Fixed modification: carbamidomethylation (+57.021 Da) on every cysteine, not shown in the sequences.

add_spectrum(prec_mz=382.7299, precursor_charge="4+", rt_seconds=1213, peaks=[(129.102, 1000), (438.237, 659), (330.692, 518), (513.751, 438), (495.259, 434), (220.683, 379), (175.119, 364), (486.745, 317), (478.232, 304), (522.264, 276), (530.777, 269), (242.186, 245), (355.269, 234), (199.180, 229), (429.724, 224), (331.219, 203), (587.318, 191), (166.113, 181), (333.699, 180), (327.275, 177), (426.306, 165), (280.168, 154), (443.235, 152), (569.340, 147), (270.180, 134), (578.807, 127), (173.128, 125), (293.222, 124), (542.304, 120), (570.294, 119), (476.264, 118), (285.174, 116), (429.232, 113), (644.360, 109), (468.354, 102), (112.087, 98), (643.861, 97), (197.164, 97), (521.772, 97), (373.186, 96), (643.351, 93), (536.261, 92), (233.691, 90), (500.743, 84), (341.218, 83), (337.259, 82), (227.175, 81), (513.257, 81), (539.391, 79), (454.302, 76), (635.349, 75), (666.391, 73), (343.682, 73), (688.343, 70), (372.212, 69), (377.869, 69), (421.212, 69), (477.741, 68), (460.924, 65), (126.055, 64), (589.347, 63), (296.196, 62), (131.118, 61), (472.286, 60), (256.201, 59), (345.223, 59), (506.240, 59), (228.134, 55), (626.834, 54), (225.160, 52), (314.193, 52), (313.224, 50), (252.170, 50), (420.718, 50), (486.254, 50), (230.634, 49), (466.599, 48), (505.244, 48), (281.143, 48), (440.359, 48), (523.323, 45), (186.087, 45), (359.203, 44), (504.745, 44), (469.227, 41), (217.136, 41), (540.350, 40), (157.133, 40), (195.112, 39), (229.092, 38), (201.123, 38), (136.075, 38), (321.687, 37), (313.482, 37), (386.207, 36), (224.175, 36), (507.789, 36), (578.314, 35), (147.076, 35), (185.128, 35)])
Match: LKLIANNTTVERR [99%]
Formula: C65H118N22O20 | Monoisotopic mass: 1526.8893 Da | Precursor mass error: +0.8 ppm | Source protein: Actin-like protein 6A (ACTL6A, O96019) | Taxon: Homo sapiens | Measured neutral mass: 1526.890 Da
Assignments: {"y1": 175.12, "y2": 331.22, "y2^2": 166.11, "y3^2": 230.63, "y4^2": 280.17, "y5^2": 330.69, "y7^2": 438.24, "y8^2": 495.26, "y9^2": 530.78, "y10^2": 587.32, "y11^2": 643.86, "b2": 242.19, "b3": 355.27, "b4": 468.35, "b5": 539.39, "y2-NH3": 314.19, "y3-NH3": 443.24, "y4-NH3": 542.30, "y5-NH3": 643.35, "y5-H2O^2": 321.69, "y6-H2O^2": 372.21, "y7-H2O^2": 429.23, "y7-NH3^2": 429.72, "y8-H2O^2": 486.25, "y8-NH3^2": 486.75, "y9-H2O^2": 521.77, "y9-NH3^2": 522.26, "y10-H2O^2": 578.31, "y10-NH3^2": 578.81, "y11-NH3^2": 635.35, "b2-H2O": 224.18, "b2-NH3": 225.16, "b3-H2O": 337.26, "a3": 327.28, "a4": 440.36, "int. IA-CO": 157.13, "int. TV-CO": 173.13, "int. IA": 185.13, "int. AN": 186.09, "int. LI-CO": 199.18, "int. TV": 201.12, "int. LI": 227.18, "int. NN": 229.09, "int. KLIA": 426.31, "immonium R-NH3": 112.09, "y11^2 iso1": 644.36}

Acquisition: Sample species: Homo sapiens. Experimental condition: strain: HEK293T; material: cells. Proteins were proteolysed with trypsin. Fragmentation mode: HCD.